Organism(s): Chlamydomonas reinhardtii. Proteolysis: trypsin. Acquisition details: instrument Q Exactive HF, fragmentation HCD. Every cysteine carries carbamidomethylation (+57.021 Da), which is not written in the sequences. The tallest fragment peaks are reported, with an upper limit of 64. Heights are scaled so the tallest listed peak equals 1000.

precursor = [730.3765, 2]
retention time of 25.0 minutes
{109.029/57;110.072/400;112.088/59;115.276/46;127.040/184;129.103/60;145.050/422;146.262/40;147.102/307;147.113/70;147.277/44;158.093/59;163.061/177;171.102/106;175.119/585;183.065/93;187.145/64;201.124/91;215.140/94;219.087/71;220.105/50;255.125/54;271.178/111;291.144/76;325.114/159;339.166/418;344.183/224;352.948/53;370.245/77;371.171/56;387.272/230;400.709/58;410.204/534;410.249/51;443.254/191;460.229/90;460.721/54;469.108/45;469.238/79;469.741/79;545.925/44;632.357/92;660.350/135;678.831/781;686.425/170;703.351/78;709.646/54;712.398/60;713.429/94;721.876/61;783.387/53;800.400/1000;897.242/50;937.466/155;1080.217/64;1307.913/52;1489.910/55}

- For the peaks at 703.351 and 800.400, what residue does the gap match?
  The peaks are 97.049 apart, matching proline (P) with residue mass 97.053.

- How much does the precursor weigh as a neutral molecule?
  1458.738 Da, found by subtracting 1.00728 from the m/z and multiplying the difference by 2.

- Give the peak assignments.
  175.119 = y1, 703.351 = y6, 800.400 = y7, 400.709 = y7(2+), 937.466 = y8, 469.238 = y8(2+), 339.166 = b3, 410.204 = b4, 660.350 = b6, 158.093 = y1-NH3, 783.387 = y7-NH3, 460.229 = y8-H2O(2+), 460.721 = y8-NH3(2+), 632.357 = a6, 110.072 = H immonium, 112.088 = R-NH3 immonium, 469.741 = y8(2+) 13C

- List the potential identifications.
  (pyro)-QVQALHPGSQQQR [99%]